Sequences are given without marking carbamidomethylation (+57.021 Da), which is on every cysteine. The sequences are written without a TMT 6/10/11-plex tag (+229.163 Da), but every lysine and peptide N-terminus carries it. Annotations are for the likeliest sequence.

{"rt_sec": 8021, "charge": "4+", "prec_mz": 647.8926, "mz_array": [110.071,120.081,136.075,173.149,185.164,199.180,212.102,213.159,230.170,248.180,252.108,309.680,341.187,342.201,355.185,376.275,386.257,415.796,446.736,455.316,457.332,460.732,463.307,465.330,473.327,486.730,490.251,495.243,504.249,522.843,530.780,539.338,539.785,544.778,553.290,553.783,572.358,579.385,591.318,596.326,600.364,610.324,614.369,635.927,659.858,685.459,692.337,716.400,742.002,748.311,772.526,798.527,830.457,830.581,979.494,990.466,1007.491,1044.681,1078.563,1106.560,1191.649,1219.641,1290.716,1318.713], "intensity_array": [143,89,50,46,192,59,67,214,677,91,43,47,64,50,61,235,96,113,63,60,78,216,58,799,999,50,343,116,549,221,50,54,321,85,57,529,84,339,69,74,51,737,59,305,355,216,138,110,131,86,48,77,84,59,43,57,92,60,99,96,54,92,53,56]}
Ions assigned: 136.075 is imm(Y) | 185.164 is int VL-CO | 212.102 is int PN | 213.159 is int VL | 230.170 is cleaved tag | 342.201 is int IID | 355.185 is b3++ | 376.275 is y1 | 415.796 is y3++ | 455.316 is y2-H2O | 457.332 is int VK | 460.732 is b5++ | 465.330 is y4++ | 473.327 is y2 | 495.243 is b6-H2O++ | 504.249 is b6++ | 522.843 is y5++ | 544.778 is b7-H2O++ | 553.783 is b7++ | 572.358 is int DVK | 579.385 is y6++ | 610.324 is b8++ | 635.927 is y7++ | 659.858 is b9++ | 685.459 is y8++ | 692.337 is b3-NH3 | 716.400 is b10++ | 742.002 is y9++ | 830.457 is b12++ | 830.581 is y3 | 979.494 is a6 | 990.466 is b6-NH3 | 1007.491 is b6 | 1044.681 is y5 | 1078.563 is a7 | 1106.560 is b7 | 1191.649 is a8 | 1219.641 is b8 | 1290.716 is a9 | 1318.713 is b9
Likeliest peptide: RYCPNSVLVIIDVKPK
Chance of being right: 99%
Elemental formula: C110[13C]12H205N26[15N]3O29S; Mass error: -3.1 ppm; Backbone bonds with an ion: 12 of 15; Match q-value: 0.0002; Protein: 26S proteasome non-ATPase regulatory subunit 7 (Psmd7, P26516); Taxon: Mus musculus; Residues whose order the peaks leave open: R1-C3, P4-N5

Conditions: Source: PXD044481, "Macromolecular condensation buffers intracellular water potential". Species sampled: Mus musculus. Sample details: material: primary lung fibroblasts; tmt channels: control, hypoosmotic, hyperosmotic, low temperature, high temperature (duplicates) mixed in one run. enzyme=trypsin. Data were collected with HCD fragmentation on Q Exactive.